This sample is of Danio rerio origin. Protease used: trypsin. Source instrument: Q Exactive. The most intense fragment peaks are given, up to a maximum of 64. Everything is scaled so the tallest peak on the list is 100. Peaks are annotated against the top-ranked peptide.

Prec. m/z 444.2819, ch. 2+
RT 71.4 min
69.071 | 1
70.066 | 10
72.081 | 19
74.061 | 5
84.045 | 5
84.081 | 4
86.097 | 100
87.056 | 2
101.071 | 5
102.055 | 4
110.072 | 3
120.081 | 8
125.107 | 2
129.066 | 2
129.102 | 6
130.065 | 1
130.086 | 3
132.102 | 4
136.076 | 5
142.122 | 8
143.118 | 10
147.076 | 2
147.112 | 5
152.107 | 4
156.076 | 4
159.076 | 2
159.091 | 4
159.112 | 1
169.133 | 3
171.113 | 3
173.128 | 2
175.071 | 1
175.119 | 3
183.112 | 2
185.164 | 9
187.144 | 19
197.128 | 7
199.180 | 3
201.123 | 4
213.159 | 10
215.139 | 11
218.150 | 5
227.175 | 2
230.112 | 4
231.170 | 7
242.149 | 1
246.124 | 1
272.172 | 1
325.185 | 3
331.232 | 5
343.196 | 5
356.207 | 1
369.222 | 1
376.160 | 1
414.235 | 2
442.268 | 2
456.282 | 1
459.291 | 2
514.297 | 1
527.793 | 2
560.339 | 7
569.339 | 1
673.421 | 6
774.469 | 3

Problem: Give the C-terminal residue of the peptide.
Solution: It is lysine (K).

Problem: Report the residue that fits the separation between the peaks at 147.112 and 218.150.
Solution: The residue mass of alanine (A) is 71.037, which matches the gap of 71.038.

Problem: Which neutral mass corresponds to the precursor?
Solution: Taking the proton mass 1.00728 off the m/z and then multiplying by 2 gives 886.549 Da.

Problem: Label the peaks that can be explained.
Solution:
* 74.061 = imm. T
* 84.045 = imm. Q-NH3
* 84.081 = imm. K-NH3
* 86.097 = imm. L/I
* 101.071 = imm. Q
* 129.102 = y1-H2O
* 130.086 = y1-NH3
* 147.112 = y1
* 187.144 = a2
* 197.128 = b2-H2O
* 201.123 = y2-NH3
* 215.139 = b2
* 218.150 = y2
* 230.112 = internal TQ
* 242.149 = internal QL
* 325.185 = internal LTQ-H2O
* 331.232 = y3
* 343.196 = internal LTQ
* 414.235 = internal TQLA
* 442.268 = y4-NH3
* 456.282 = internal LTQL
* 459.291 = y4
* 560.339 = y5
* 673.421 = y6
* 774.469 = y7

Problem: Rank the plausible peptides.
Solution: LTLTQLAK
How sure: 0.99

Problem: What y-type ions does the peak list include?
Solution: y1, y2, y3, y4, y5, y6 and y7.

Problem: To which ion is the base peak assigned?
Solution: The annotation at m/z 86.097 is imm. L/I, which stands for the immonium ion of leucine or isoleucine.